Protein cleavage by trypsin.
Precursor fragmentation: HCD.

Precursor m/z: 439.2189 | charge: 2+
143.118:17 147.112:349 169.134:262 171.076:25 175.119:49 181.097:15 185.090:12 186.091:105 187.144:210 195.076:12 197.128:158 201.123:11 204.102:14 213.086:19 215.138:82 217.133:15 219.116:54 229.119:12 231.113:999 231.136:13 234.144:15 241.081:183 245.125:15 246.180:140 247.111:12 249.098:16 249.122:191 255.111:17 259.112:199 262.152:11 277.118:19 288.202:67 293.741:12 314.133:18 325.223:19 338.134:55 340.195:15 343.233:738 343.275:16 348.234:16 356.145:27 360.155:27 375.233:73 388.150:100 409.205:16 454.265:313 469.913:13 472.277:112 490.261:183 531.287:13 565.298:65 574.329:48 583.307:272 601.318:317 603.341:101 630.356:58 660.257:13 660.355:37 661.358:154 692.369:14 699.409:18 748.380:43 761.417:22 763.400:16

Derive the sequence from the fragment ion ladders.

The precursor's neutral mass is 876.423 Da, given m/z 439.2189 and charge 2+.

Stepping through the y ions from the C-terminus, beginning from water plus a proton (19.018):
y1 147.112: +128.094 = K
y2 246.180: +99.068 = V
y3 343.233: +97.053 = P
y4 472.277: +129.044 = E
y5 601.318: +129.041 = E
y6 748.380: +147.062 = F
End of the y ladder to MH+: 129.05 = E

The matching sequence is EFEEPVK, which has a calculated mass of 876.423 Da.

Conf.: very strong, 99%
What each peak is: {"y1": 147.11, "y2": 246.18, "y3": 343.23, "y4": 472.28, "y5": 601.32, "y6": 748.38, "b2": 277.12, "y3-H2O": 325.22, "y4-H2O": 454.27, "y5-H2O": 583.31, "b3-H2O": 388.15, "a2": 249.12, "internal PV-CO": 169.13, "internal PV": 197.13, "internal EEP-H2O": 338.13, "internal EEP": 356.15}